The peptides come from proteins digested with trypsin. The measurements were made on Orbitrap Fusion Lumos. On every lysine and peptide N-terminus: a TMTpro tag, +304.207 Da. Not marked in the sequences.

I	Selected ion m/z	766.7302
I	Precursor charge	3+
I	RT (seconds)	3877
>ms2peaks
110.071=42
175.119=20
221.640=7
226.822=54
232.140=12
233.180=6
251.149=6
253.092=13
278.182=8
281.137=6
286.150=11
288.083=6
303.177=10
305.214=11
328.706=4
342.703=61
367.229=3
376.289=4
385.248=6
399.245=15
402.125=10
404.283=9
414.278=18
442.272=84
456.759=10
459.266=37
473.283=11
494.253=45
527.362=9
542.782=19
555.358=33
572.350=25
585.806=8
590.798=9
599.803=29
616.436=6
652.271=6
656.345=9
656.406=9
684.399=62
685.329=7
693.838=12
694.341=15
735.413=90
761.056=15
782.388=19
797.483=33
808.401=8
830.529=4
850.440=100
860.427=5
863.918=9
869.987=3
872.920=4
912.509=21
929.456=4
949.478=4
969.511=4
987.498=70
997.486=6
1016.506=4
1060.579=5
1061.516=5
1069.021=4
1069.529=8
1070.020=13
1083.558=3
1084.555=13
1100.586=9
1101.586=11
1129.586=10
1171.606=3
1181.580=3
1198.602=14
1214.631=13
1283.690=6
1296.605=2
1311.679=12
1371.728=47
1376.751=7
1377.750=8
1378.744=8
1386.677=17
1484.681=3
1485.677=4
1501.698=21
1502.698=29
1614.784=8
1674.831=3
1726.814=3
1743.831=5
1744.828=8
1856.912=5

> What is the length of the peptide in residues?
Number of residues: 17.

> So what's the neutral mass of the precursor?
A neutral mass of 2297.169 Da follows from (m/z − 1.00728) × 3.

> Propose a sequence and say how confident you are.
HIEIN(deam)GDNLHDYLGVQR (very strong, 99%)

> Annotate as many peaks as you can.
immonium H = 110.071, y1 = 175.119, b1++ = 221.640, internal-LH = 251.149, internal-HD = 253.092, b2++ = 278.182, y2-NH3 = 286.150, internal-N(deam)GD = 288.083, y2 = 303.177, cleaved tag = 305.214, b3++ = 342.703, b4++ = 399.245, internal-N(deam)GDN = 402.125, a1 = 414.278, b1 = 442.272, b5++ = 456.759, y4 = 459.266, y8++ = 494.253, a2 = 527.362, b7++ = 542.782, b2 = 555.358, y5 = 572.350, b8-H2O++ = 590.798, b8++ = 599.803, b9++ = 656.345, a3 = 656.406, b3 = 684.399, y12-NH3++ = 685.329, y12++ = 693.838, y12++ M+1 = 694.341, y6 = 735.413, precursor-NH3+++ = 761.056, b11++ = 782.388, b4 = 797.483, y7 = 850.440, b12++ = 863.918, b5 = 912.509, y8 = 987.498, y9-NH3 = 1083.558, b7 = 1084.555, y9 = 1100.586, y9 M+1 = 1101.586, b8-NH3 = 1181.580, b8 = 1198.602, y10 = 1214.631, a9 = 1283.690, b9 = 1311.679, y12 = 1386.677, y13-NH3 = 1484.681, y13-NH3 M+1 = 1485.677, y13 = 1501.698, y13 M+1 = 1502.698, y14 = 1614.784, y15 = 1743.831, y15 M+1 = 1744.828, y16 = 1856.912

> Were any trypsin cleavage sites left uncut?
Zero.

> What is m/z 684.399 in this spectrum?
At m/z 684.399 the ion is b3, which denotes the first 3 residues (HIE), charge 1+.

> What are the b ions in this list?
b1, b2, b3, b4, b5, b7, b8, b9, b11 and b12.

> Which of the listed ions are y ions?
y1, y2, y4, y5, y6, y7, y8, y9, y10, y12, y13, y14, y15 and y16.